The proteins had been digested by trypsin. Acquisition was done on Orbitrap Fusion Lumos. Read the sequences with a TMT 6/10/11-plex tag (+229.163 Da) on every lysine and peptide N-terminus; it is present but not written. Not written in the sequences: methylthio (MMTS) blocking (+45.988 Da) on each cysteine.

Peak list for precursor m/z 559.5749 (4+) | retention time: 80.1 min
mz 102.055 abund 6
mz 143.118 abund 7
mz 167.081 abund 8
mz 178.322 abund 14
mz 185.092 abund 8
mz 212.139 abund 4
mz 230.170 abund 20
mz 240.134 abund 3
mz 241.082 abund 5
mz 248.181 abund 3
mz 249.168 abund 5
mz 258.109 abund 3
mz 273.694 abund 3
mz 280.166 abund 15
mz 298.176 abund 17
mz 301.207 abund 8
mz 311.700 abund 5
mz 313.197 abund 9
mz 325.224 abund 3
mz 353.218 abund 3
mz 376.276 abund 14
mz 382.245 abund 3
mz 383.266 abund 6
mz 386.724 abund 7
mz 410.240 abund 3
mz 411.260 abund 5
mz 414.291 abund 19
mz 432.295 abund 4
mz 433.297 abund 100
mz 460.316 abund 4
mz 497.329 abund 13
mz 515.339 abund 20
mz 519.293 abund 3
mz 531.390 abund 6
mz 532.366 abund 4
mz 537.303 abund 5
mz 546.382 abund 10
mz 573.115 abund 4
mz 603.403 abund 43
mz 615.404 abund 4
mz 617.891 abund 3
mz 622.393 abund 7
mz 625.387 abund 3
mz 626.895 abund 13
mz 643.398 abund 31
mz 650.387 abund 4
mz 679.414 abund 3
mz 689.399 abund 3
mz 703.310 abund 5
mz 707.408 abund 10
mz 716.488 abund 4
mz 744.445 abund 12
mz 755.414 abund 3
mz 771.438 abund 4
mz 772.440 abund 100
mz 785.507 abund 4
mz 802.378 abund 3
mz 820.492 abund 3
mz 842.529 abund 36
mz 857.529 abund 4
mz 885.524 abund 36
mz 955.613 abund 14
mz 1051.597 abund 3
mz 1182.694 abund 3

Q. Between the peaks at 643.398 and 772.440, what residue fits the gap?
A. Here the gap is 129.042, a match for glutamate (E) with its residue mass of 129.043.

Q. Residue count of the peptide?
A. Peptide length = 17 residues.

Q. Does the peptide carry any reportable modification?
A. Yes; phosphorylation on S12.

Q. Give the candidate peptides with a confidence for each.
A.
#1 AITQELPSLLGS[+79.9663]IGLGK	very strong, 99%

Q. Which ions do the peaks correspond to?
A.
102.055 → imm E
167.081 → int(PS-H2O)
185.092 → int(PS)
230.170 → tag ion
258.109 → int(QE)
273.694 → y3++
280.166 → int(LPS-H2O)
298.176 → int(LPS)
301.207 → b1
376.276 → y1
411.260 → int(LPSL)
414.291 → b2
433.297 → y2
497.329 → b3-H2O
515.339 → b3
546.382 → y3
603.403 → y4
615.404 → a4
625.387 → b4-H2O
626.895 → y11-H3PO4++
643.398 → b4
716.488 → y5
744.445 → a5
755.414 → b5-NH3
772.440 → b5
785.507 → y6-H3PO4
842.529 → y7-H3PO4
857.529 → a6
885.524 → b6
955.613 → y8-H3PO4
1051.597 → b8-H2O
1182.694 → b9